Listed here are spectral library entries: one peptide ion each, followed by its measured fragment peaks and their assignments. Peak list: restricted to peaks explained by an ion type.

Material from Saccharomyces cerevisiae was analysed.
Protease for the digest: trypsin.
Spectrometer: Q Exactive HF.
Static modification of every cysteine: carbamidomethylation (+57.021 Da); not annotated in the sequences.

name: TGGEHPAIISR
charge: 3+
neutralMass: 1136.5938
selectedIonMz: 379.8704
moz: [86.10,102.06,110.07,141.10,158.09,159.08,169.10,173.13,175.12,201.12,239.11,245.12,249.10,262.15,267.11,282.18,306.12,324.13,328.71,375.23,388.23,488.32,559.36,638.40,656.41]
int: [71.9,4.1,100.0,8.0,7.2,11.7,20.9,10.1,25.1,24.6,2.2,2.9,2.3,7.1,3.5,10.2,3.2,2.4,2.7,6.8,2.5,7.3,16.7,3.1,49.4]
assignment: ["L/I immonium","E immonium","H immonium","internal-PA-CO","y1-NH3","b2","internal-PA","internal-IS-CO","y1","internal-IS","internal-EH-CO","y2-NH3","internal-EH-H2O","y2","internal-EH","internal-PAI","internal-GEH-H2O","internal-GEH","y6++","y3","y7-H2O++","y4","y5","y6-H2O","y6"]
Certainty: 0.99

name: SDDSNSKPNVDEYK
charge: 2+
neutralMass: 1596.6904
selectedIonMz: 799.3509
moz: [129.10,136.08,147.11,175.07,198.12,202.08,203.07,212.10,215.10,216.13,300.08,310.18,318.09,387.11,421.21,426.20,439.22,519.16,554.24,606.20,718.30,767.36,864.41]
int: [77.8,47.9,37.2,21.8,7.3,18.9,60.3,45.3,4.4,11.1,7.0,50.5,37.6,6.0,23.1,35.7,5.4,7.3,24.2,6.3,4.5,7.9,100.0]
assignment: ["y1-H2O","Y immonium","y1","a2","internal-SK-H2O","internal-SN","b2","internal-PN","internal-VD","internal-SK","b3-H2O","y2","b3","b4-H2O","y3-H2O","internal-PNVD","y3","b5","y4","b6","internal-PNVDEY","y6","y7"]
Certainty: 0.99

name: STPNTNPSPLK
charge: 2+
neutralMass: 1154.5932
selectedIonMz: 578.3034
moz: [84.08,87.06,129.10,147.11,161.09,242.19,260.20,357.25,541.34,756.42,870.47,967.52]
int: [47.0,21.4,100.0,38.6,15.8,3.2,14.9,22.9,22.3,12.1,13.3,3.5]
assignment: ["K-NH3 immonium","N immonium","y1-H2O","y1","a2","y2-H2O","y2","y3","y5","y7","y8","y9"]
Certainty: 0.99